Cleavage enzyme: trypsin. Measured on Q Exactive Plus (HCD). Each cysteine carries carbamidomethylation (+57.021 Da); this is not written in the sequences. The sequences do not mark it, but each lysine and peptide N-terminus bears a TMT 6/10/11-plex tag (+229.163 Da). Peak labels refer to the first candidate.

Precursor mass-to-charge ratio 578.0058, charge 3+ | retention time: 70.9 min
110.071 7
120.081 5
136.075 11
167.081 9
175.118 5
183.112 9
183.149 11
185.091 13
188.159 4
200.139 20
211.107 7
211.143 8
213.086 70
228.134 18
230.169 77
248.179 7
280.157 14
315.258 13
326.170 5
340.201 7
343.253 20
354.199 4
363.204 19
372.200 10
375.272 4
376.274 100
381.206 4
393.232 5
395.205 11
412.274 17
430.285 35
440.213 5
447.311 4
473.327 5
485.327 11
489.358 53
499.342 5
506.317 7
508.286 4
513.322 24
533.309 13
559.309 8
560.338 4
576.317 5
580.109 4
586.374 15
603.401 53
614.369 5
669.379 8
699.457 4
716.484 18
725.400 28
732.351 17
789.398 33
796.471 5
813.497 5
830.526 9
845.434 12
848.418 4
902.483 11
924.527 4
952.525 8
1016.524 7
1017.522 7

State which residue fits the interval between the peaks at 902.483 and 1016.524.
Gap 114.041: asparagine (N), residue mass 114.043.

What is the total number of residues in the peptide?
11 residues.

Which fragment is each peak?
376.27 = y1 +K, 489.36 = y2 +L, 603.40 = y3 +N, 716.48 = y4 +L, 830.53 = y5 +N, 343.25 = b1 +I, 430.29 = b2 +S, 789.40 = b5 +M(ox)PD, 902.48 = b6 +L, 1016.52 = b7 +N, 586.37 = y3-17, 699.46 = y4-17, 813.50 = y5-17, 412.27 = b2-18, 513.32 = b3-64, 559.31 = b3-18, 725.40 = b5-64, 952.53 = b7-64, 315.26 = a1, 185.09 = internal-PD-28, 200.14 = internal-LN-28, 213.09 = internal-PD, 228.13 = internal-LN, 326.17 = internal-PDL, 440.21 = internal-PDLN, 230.17 = whole tag, 1017.52 = b7 13C

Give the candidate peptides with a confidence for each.
ISM(ox)PDLNLNLK
Posterior probability: 0.99
Other contenders: -

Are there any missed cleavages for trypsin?
Count: 0.

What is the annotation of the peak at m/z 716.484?
m/z 716.484 is due to y4, that is, the last 4 residues (LNLK), charge 1+.

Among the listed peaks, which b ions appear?
b1, b2, b5, b6 and b7.

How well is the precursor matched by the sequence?
Expected m/z 578.0075; deviation -2.9 ppm.